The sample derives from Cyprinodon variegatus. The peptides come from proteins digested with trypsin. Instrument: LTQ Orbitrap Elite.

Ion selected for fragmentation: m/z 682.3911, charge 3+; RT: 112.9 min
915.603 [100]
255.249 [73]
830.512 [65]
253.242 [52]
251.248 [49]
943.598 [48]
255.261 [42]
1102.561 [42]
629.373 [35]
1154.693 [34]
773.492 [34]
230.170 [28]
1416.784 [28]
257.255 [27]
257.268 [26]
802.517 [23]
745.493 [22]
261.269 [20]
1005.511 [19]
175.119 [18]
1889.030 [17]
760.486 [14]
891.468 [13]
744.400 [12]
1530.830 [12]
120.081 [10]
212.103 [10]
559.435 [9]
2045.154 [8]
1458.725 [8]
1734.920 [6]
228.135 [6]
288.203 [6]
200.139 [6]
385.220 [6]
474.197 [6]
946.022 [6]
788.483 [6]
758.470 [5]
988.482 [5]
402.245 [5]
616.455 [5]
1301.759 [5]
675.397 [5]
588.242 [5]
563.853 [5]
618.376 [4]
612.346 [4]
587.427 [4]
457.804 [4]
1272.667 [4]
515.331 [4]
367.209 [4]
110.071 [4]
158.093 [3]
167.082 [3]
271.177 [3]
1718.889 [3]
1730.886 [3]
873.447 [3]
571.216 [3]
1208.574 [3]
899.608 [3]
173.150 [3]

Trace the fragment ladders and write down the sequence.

For precursor m/z 682.3911 and charge 3+: neutral mass 2044.151 Da.

y series, read from the C-terminus, beginning at water plus a proton (19.018):
y1 175.119: +156.101 = R
y2 288.203: +113.084 = L/I
y3 402.245: +114.042 = N
y4 515.331: +113.086 = L/I
y5 629.373: +114.042 = N
y6 744.400: +115.027 = D
y7 891.468: +147.068 = F
y8 1005.511: +114.043 = N
y9 1102.561: +97.050 = P
y11 1272.667: +170.106 = possibly A + V, or G + L/I
y13 1458.725: +186.058 = possibly A + D, or E + G
Delta (MH+ - last y): 586.43 = K(+229.16) with the terminal +229.16

The b ladder begins at 1.007 (a proton) and is read from the N-terminus:
b1 587.427: +586.420 = K(+229.16) with the terminal +229.16
b? 773.492: +186.065 = possibly W, or A + D, or E + G
b? 830.512: +57.020 = G
b? 943.598: +113.086 = L/I
b? 1154.693: +211.095 = possibly N + P
b? 1301.759: +147.066 = F
b? 1416.784: +115.025 = D
b? 1530.830: +114.046 = N

The steps fix [TMT6plex]-K[TMT6plex](186.065 Da)GLPNFDNLNLR, where a mass stands for residues that they leave open. Any L could be I.

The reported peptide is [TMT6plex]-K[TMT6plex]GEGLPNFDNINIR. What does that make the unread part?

186.065 Da is GE, whose residues add up to 186.064.
Total: 2044.147 Da calculated, 2044.151 Da from the precursor.

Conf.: 0.99
Ions assigned:
- 120.08: immonium F
- 158.09: y1-17
- 175.12: y1
- 200.14: int(NI-28)
- 212.10: int(PN)
- 228.14: int(NI)
- 230.17: cleaved tag
- 271.18: y2-17
- 288.20: y2
- 385.22: y3-17
- 402.25: y3
- 474.20: int(PNFD)
- 515.33: y4
- 559.44: a1
- 587.43: b1
- 588.24: int(PNFDN)
- 612.35: y5-17
- 616.46: a2
- 629.37: y5
- 744.40: y6
- 745.49: a3
- 773.49: b3
- 802.52: a4
- 830.51: b4
- 891.47: y7
- 915.60: a5
- 943.60: b5
- 988.48: y8-17
- 1005.51: y8
- 1102.56: y9
- 1154.69: b7
- 1272.67: y11
- 1301.76: b8
- 1416.78: b9
- 1458.73: y13
- 1530.83: b10
- 2045.15: prec